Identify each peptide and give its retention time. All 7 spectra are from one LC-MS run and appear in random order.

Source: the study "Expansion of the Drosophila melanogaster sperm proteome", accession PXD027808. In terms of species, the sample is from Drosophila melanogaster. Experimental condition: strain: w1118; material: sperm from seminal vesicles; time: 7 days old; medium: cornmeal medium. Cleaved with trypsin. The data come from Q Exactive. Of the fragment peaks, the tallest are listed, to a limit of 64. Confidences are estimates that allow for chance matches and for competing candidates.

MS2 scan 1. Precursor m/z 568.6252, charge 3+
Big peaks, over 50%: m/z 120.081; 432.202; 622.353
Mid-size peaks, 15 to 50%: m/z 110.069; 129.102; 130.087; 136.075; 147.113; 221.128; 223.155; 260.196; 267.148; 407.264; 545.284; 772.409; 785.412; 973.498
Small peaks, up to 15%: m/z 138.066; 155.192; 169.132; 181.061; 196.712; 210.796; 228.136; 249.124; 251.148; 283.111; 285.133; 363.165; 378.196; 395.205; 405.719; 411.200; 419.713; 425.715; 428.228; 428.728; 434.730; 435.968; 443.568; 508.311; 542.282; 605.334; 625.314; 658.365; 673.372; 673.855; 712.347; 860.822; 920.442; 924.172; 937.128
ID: FFHILNM[+15.9949]YNTFLK, probability 99%
Peaks accounted for:
110.07	immonium H
120.08	immonium F
129.10	y1-H2O+
130.09	y1-NH3+
136.08	immonium Y
147.11	y1+
221.13	internal TF-CO
223.16	internal HI-CO
249.12	internal TF
251.15	internal HI
260.20	y2+
267.15	a2+
285.13	internal FH
363.17	internal NTF
378.20	b6-NH3++
407.26	y3+
432.20	b3+
508.31	y4+
545.28	b4+
605.33	y5-NH3+
622.35	y5+
658.37	b5+
772.41	b6+
785.41	y6+
tR = 87.2 min

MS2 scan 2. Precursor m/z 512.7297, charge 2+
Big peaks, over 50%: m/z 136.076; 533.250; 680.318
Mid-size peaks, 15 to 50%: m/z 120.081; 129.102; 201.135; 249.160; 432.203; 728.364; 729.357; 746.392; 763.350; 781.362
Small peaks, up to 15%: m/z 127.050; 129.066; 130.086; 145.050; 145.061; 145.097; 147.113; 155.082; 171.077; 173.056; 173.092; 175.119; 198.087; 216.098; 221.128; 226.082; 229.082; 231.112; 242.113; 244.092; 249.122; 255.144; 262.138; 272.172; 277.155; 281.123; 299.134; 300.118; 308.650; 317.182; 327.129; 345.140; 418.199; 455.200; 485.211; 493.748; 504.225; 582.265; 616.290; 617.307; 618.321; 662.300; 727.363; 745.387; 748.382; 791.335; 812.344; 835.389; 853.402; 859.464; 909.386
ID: GDATFTC[+57.0215]PR, probability 99%
Peaks accounted for:
120.08	immonium F
145.06	a2+
145.10	internal AT-CO
155.08	internal AT-H2O
173.06	b2+
173.09	internal AT
175.12	y1+
216.10	a3+
221.13	internal TF-CO
226.08	b3-H2O+
231.11	internal TF-H2O
244.09	b3+
249.12	internal TF
255.14	y2-NH3+
272.17	y2+
327.13	b4-H2O+
345.14	b4+
432.20	y3+
533.25	y4+
680.32	y5+
763.35	y6-H2O+
781.36	y6+
tR = 37.8 min

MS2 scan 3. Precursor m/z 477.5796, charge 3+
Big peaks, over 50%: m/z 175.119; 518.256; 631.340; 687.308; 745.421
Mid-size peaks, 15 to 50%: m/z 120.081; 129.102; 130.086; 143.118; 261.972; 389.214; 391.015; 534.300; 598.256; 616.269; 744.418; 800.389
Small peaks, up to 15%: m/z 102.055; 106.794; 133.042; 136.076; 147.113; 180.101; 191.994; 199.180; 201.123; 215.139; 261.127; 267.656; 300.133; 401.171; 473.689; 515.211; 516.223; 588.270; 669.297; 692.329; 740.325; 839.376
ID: RDENTAILEVDR, probability 99%
Peaks accounted for:
102.06	immonium E
175.12	y1+
389.21	y3+
518.26	y4+
588.27	a5+
598.26	b5-H2O+
616.27	b5+
631.34	y5+
669.30	b6-H2O+
687.31	b6+
744.42	y6+
800.39	b7+
tR = 48.7 min

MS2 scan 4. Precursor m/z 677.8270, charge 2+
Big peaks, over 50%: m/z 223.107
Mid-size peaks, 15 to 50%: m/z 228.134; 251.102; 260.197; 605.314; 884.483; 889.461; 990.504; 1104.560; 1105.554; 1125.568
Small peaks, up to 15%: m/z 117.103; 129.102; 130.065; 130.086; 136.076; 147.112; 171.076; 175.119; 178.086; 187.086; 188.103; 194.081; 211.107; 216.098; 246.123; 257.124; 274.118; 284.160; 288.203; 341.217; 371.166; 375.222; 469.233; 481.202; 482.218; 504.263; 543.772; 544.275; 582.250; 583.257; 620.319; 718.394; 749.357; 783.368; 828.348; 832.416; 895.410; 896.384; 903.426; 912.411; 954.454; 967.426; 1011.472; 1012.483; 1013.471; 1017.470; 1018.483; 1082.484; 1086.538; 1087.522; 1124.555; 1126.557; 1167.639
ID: SYNTGNLTEDLK, probability 99%
Peaks accounted for:
129.10	y1-H2O+
130.09	y1-NH3+
136.08	immonium Y
147.11	y1+
188.10	internal NT-CO
216.10	internal NT
223.11	a2+
228.13	internal NL
251.10	b2+
260.20	y2+
375.22	y3+
504.26	y4+
543.77	y10-H2O++
605.31	y5+
718.39	y6+
889.46	y8+
990.50	y9+
1086.54	y10-H2O+
1087.52	y10-NH3+
1104.56	y10+
1105.55	y10+ isotope
tR = 53.3 min

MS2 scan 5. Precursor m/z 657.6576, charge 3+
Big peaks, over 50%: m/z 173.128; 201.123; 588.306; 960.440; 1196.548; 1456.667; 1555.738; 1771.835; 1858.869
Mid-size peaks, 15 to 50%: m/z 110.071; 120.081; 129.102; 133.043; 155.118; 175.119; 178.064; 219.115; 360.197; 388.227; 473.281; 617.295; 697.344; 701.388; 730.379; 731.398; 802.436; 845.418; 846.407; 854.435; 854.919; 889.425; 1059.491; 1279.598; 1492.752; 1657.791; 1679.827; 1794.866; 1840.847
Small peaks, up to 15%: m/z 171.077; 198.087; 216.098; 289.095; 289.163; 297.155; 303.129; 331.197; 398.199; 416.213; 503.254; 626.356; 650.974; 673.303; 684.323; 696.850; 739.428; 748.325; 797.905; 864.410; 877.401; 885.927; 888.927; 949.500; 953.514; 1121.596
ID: LSNTVLM[+15.9949]HVDDINDVNR, probability 99%
Peaks accounted for:
110.07	immonium H
173.13	a2+
175.12	y1+
198.09	internal NT-H2O
201.12	b2+
216.10	internal NT
289.16	y2+
297.16	b3-H2O+
303.13	internal SNT
388.23	y3+
398.20	b4-H2O+
416.21	b4+
503.25	y4+
617.30	y5+
730.38	y6+
845.42	y7+
877.40	y15-NH3++
885.93	y15++
960.44	y8+
1059.49	y9+
1196.55	y10+
1279.60	y11-CH4SO+
1456.67	y12+
1555.74	y13+
1840.85	y16-NH3+
tR = 60.0 min

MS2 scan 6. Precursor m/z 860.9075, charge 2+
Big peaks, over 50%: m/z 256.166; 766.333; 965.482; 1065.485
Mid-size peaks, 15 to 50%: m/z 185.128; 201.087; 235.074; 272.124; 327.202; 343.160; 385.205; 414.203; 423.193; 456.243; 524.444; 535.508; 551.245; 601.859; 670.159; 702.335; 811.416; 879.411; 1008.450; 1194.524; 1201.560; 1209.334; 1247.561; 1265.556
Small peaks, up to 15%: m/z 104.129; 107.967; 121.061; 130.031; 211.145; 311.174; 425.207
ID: AALAEAEGELSQQM[+15.9949]EK, probability 99%
Peaks accounted for:
185.13	internal AL
201.09	internal AE
256.17	b3+
272.12	internal AEA
327.20	b4+
385.21	internal ALAE
423.19	y3+
456.24	b5+
551.25	y4+
702.34	y6-CH4SO+
766.33	y6+
879.41	y7+
1008.45	y8+
1065.49	y9+
1194.52	y10+
1201.56	y11-CH4SO+
1247.56	y11-H2O+
1265.56	y11+
tR = 54.3 min

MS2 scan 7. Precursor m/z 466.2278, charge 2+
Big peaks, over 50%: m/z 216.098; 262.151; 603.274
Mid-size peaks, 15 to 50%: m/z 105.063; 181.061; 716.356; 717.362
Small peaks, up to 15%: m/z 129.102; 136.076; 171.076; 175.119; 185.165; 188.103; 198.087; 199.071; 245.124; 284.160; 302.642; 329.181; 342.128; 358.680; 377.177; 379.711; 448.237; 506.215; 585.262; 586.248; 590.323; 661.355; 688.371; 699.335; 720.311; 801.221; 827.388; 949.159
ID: SQLPEDSR, probability 99%
Peaks accounted for:
175.12	y1+
188.10	a2+
198.09	b2-H2O+
199.07	b2-NH3+
216.10	b2+
245.12	y2-NH3+
262.15	y2+
329.18	b3+
342.13	internal PED
358.68	y6++
377.18	y3+
506.22	y4+
585.26	y5-H2O+
586.25	y5-NH3+
603.27	y5+
699.34	y6-NH3+
716.36	y6+
827.39	y7-NH3+
tR = 28.7 min